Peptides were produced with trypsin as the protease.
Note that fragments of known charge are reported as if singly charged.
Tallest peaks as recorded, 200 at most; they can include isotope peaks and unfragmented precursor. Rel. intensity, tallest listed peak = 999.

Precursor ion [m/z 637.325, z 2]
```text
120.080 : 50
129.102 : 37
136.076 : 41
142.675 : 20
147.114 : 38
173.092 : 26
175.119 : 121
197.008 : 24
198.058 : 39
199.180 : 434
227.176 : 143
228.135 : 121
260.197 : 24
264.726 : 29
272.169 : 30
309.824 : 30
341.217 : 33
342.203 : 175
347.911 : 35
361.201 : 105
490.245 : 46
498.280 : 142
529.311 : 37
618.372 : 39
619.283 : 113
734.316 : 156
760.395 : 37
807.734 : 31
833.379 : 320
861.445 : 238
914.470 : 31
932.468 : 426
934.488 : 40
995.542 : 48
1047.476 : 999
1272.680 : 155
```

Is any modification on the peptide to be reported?
No modification to report.

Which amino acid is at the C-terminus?
The residue is arginine (R).

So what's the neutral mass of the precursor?
It is 1272.635 Da, since (m/z − 1.00728) × 2 gives that value.

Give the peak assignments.
175.119 y1 +R
361.201 y2 +W
490.245 y3 +E
619.283 y4 +E
734.316 y5 +D
833.379 y6 +V
1047.476 y8 +DV
227.176 b2 +LI
342.203 b3 +D
199.180 a2

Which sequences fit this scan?
LIDVVDEEWR, 99%